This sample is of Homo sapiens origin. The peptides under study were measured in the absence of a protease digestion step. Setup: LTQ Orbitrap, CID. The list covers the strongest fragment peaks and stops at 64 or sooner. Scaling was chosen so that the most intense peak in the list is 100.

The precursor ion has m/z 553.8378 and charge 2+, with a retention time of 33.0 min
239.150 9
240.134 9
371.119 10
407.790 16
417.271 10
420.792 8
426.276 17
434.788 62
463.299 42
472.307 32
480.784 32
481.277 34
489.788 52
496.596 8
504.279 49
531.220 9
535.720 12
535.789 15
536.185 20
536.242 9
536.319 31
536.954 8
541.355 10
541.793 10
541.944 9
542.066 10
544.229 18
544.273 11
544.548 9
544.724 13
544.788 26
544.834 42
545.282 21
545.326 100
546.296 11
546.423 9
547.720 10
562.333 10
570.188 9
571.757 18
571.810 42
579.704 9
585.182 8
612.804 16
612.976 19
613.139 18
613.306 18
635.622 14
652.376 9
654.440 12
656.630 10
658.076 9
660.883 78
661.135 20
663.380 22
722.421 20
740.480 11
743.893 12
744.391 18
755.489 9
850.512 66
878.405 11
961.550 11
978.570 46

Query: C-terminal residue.
Y (tyrosine).

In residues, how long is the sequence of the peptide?
Its length is 9 residues.

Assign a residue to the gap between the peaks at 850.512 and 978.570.
It works out to 128.058, which fits glutamine (Q) (residue mass 128.059).

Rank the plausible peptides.
KQKRITLGY
ID confidence: 0.99
Competing matches: -

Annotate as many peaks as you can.
ion	m/z
b2-H2O+	239.15
b2-NH3+	240.13
b7-NH3++	426.28
b7++	434.79
b8++	463.30
y8-H2O++	480.78
y8-NH3++	481.28
y8++	489.79
b4+	541.36
p-H2O++	544.83
p-NH3++	545.33
b5+	654.44
y6+	722.42
b6+	755.49
y7+	850.51
y8-NH3+	961.55
y8+	978.57

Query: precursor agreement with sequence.
Using the theoretical m/z of 553.8377, one obtains an error of +0.2 ppm.

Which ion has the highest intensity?
m/z 545.326 is labelled p-NH3++, which refers to the whole peptide after loss of ammonia.

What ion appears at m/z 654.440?
m/z 654.440 is labelled b5+, which refers to the first 5 residues (KQKRI), charge 1+.

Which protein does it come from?
POU domain, class 5, transcription factor 1 (POU5F1, Q01860), residues 154 to 162; it is shared, with other genes numbering 1.